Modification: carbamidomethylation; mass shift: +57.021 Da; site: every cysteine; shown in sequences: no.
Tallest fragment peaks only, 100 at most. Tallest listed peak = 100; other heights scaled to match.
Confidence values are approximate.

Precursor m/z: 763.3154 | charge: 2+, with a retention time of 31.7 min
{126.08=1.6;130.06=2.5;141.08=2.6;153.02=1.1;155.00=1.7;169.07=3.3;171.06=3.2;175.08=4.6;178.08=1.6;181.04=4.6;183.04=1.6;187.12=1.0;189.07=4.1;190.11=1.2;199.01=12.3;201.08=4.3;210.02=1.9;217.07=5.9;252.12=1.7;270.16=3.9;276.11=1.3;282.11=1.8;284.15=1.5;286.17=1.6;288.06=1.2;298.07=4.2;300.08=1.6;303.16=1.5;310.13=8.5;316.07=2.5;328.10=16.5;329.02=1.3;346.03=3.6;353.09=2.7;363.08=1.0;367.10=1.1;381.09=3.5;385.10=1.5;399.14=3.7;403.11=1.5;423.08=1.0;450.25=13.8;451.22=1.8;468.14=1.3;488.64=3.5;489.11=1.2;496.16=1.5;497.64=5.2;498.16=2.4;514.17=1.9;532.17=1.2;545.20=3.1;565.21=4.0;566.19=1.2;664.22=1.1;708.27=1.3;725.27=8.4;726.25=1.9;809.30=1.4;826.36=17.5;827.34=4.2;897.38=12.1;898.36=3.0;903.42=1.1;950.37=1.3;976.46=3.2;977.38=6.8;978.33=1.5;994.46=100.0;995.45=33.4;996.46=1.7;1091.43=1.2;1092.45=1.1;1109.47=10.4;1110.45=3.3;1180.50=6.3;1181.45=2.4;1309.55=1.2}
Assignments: {"175.08": "y(1)+", "450.25": "y(3)+", "565.21": "y(4)+", "725.27": "y(5)+", "826.36": "y(6)+", "897.38": "y(7)+", "994.46": "y(8)+", "497.64": "y(8)++", "1109.47": "y(9)+", "1180.50": "y(10)+", "217.07": "b(2)+", "346.03": "b(3)+", "976.46": "y(8)-H2O+", "977.38": "y(8)-NH3+", "199.01": "b(2)-H2O+", "328.10": "b(3)-H2O+", "399.14": "b(4)-H2O+", "189.07": "a(2)+", "451.22": "y(3)+ isotope", "566.19": "y(4)+ isotope", "726.25": "y(5)+ isotope", "827.34": "y(6)+ isotope", "898.36": "y(7)+ isotope", "978.33": "y(8)-NH3+ isotope", "995.45": "y(8)+ isotope", "1110.45": "y(9)+ isotope", "1181.45": "y(10)+ isotope"}
Candidate peptides:
#1 ESEADPATCDFQR (99%)
Modifications: only the fixed ones; Monoisotopic mass: 1524.6151 Da; Precursor error: +0.8 ppm; Cleavages seen: 10 of 12; Precursor neutral mass: 1524.616 Da

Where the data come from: Proteins were cut into peptides with trypsin. Fragmented by HCD. Fragment tolerance: 0.5 m/z.